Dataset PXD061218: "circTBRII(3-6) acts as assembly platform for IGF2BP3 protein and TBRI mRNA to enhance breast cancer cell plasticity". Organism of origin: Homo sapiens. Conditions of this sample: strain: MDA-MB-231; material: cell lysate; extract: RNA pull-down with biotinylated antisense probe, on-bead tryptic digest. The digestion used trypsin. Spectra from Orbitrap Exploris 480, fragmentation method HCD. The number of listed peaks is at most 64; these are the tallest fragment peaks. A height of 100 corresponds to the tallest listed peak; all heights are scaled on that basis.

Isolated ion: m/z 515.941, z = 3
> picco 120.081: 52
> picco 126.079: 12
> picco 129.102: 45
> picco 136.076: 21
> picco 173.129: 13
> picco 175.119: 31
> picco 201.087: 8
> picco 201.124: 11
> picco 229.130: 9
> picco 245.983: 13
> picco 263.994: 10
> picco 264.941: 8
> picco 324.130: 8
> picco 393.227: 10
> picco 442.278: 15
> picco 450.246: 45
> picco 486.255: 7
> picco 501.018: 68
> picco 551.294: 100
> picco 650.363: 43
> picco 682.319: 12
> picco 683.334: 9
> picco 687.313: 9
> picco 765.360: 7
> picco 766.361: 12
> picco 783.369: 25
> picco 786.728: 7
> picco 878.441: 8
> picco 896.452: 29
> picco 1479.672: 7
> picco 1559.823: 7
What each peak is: y1 = 175.119, y3 = 393.227, y4 = 450.246, y5 = 551.294, y6 = 650.363, b6 = 682.319, b7 = 783.369, b8 = 896.452, y2-NH3 = 229.130, b7-H2O = 765.360, b8-H2O = 878.441, internal VT-CO = 173.129, internal VT = 201.124, imm. F = 120.081, imm. Y = 136.076
ID: KAFYGDTLVTGFAR, probability 0.99
Elemental formula: C72H108N18O20 | Calculated mass: 1544.7987 Da | Cleavages seen: 7 of 13 | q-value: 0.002 | Precursor neutral mass: 1544.801 Da